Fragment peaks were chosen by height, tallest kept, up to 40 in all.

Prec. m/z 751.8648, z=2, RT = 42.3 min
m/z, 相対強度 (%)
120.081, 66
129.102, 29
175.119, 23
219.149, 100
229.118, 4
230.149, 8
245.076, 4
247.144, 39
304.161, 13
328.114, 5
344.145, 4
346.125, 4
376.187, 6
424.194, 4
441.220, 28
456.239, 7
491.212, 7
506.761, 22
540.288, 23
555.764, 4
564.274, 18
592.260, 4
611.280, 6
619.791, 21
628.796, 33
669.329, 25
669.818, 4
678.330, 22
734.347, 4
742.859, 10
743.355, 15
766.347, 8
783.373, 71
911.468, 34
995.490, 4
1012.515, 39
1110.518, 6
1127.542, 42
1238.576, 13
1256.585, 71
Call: FVEDTKNEVHER
Probability: 0.99
Molecular formula: C64H99N19O23
Share of listed intensity explained: 95%
Cleavages seen: 11 of 11
Source protein: Carbonyl reductase [NADPH] 3 (Cbr3, Q8K354)
Organism: Mus musculus
Measured neutral mass: 1501.715 Da
Stretches of unproven order: none
What each peak is:
175.12	y1
304.16	y2
441.22	y3
540.29	y4
669.33	y5
783.37	y6
911.47	y7
456.24	y7(2+)
1012.52	y8
506.76	y8(2+)
1127.54	y9
564.27	y9(2+)
1256.59	y10
628.80	y10(2+)
678.33	y11(2+)
247.14	b2
376.19	b3
491.21	b4
592.26	b5
424.19	y3-NH3
766.35	y6-NH3
995.49	y8-NH3
1110.52	y9-NH3
555.76	y9-NH3(2+)
1238.58	y10-H2O
619.79	y10-H2O(2+)
669.82	y11-NH3(2+)
219.15	a2
742.86	parent-H2O(2+)
743.36	parent-NH3(2+)
229.12	internal-VE
230.15	internal-TK
245.08	internal-ED
328.11	internal-EDT-H2O
344.15	internal-VED
346.13	internal-EDT
120.08	imm(F)

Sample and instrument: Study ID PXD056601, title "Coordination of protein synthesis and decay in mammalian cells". This one is from Mus musculus. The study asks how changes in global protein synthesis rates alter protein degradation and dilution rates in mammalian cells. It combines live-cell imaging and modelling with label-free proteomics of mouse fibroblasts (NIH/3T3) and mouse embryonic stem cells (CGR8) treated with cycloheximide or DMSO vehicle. Protein cleavage by trypsin. Recorded with HCD fragmentation (instrument: Orbitrap Exploris 480).